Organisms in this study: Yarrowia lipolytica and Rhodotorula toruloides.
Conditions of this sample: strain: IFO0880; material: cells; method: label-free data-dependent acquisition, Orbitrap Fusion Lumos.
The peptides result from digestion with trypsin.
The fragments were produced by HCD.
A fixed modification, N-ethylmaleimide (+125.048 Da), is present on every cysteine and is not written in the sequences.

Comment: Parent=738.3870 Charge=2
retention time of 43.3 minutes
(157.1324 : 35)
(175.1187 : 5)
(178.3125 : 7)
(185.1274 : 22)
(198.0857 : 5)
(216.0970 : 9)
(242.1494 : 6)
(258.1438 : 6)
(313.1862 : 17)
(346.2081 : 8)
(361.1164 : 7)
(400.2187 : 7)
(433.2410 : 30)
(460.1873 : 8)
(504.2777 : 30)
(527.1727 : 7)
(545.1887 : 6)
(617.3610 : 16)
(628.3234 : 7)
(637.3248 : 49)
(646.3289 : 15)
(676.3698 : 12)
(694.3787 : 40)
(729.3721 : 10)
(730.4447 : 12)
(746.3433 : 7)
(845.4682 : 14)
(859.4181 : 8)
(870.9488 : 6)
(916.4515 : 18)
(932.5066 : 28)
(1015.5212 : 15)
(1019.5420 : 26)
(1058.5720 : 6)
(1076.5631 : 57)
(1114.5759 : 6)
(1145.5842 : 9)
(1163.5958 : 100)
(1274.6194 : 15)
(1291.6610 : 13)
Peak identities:
a2 157.1324
b2 185.1274
internal QS-H2O 198.0857
internal QS 216.0970
internal LQ 242.1494
y2-NH3 258.1438
b3 313.1862
y3 346.2081
b4 400.2187
y4 433.2410
y5 504.2777
y6 617.3610
y13-H2O²⁺ 637.3248
y13²⁺ 646.3289
precursor-H2O²⁺ 729.3721
y7 730.4447
b8 746.3433
y8 845.4682
b9 859.4181
y9 932.5066
y10 1019.5420
y11 1076.5631
y12-H2O 1145.5842
y12 1163.5958
y13-NH3 1274.6194
y13 1291.6610
Top candidate: ALQSGSSDLLASAQK
Posterior probability: 99%
Share of listed intensity explained: 79%
Bond coverage: 11 of 14
Order not shown by the fragments: A1-L2, A13-K15